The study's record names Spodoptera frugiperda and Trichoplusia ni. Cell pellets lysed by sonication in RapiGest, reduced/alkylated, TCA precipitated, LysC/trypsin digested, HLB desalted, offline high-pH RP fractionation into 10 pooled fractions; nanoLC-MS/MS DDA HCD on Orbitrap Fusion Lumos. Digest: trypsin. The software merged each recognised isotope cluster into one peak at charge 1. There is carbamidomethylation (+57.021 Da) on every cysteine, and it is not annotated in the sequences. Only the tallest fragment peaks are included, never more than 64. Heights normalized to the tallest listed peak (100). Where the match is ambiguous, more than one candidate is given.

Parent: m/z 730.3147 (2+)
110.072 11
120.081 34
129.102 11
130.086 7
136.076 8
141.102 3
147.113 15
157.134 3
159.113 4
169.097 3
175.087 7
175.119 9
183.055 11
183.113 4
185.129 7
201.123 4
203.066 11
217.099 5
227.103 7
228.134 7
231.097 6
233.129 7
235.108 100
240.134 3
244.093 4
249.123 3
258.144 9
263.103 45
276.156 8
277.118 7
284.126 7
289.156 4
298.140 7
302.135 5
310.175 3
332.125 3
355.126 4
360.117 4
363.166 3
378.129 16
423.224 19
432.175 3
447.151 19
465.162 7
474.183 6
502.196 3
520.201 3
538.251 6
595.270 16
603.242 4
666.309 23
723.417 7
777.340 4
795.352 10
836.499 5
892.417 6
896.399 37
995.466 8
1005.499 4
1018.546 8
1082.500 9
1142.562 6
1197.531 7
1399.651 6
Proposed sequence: DFDSVTEAGDFEK - 99%
PTMs: none | Theoretical neutral mass: 1458.6151 Da | Explained intensity: 72% | Bonds covered: 11 of 12
Interpreted peaks:
120.081,imm. F
129.102,y1-H2O
130.086,y1-NH3
147.113,y1
183.113,int. VT-H2O
201.123,int. VT
203.066,int. DS
231.097,int. TE
235.108,a2
244.093,int. AGD
249.123,int. FE-CO
258.144,y2-H2O
263.103,b2
276.156,y2
277.118,int. FE
284.126,int. DSV-H2O
302.135,int. DSV
360.117,b3-H2O
378.129,b3
423.224,y3
447.151,b4-H2O
465.162,b4
538.251,y4
595.270,y5
666.309,y6
777.340,y7-H2O
795.352,y7
896.399,y8
995.466,y9
1082.500,y10
1197.531,y11